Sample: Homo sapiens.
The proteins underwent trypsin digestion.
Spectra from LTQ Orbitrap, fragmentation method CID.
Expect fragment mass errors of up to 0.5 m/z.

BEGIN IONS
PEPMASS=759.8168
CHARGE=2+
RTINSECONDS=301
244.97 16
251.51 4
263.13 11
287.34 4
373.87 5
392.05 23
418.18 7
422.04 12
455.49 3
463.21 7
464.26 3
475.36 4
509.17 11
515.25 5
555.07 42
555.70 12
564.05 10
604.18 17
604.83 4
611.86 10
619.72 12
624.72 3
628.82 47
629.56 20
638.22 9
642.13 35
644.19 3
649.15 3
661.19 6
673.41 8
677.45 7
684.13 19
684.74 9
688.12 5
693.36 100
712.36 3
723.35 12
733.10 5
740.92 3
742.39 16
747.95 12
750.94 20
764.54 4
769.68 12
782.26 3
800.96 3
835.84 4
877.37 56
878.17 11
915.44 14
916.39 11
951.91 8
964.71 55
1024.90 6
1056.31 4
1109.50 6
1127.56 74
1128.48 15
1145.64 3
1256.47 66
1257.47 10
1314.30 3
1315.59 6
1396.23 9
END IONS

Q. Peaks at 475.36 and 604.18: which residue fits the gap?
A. It works out to 128.82, which fits glutamate (E) (residue mass 129.04).

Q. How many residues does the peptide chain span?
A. Residue count: 12.

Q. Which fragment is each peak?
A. 244.97 [y2-18], 263.13 [y2], 287.34 [b1], 392.05 [y3], 475.36 [b3], 555.07 [y4], 604.18 [b4], 642.13 [y5], 661.19 [b5], 750.94 [p-18(2+)], 877.37 [b7], 915.44 [y8], 1109.50 [b9-18], 1127.56 [b9], 1128.48 [b9+i], 1256.47 [b10], 1257.47 [b10+i]

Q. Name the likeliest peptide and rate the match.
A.
1) (+229.16)-GSTEGSESYEED (confidence 0.99)

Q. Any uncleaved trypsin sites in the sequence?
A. No missed cleavages.

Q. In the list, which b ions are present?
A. b1, b3, b4, b5, b7, b9 and b10.

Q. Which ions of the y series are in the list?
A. y2, y3, y4, y5 and y8.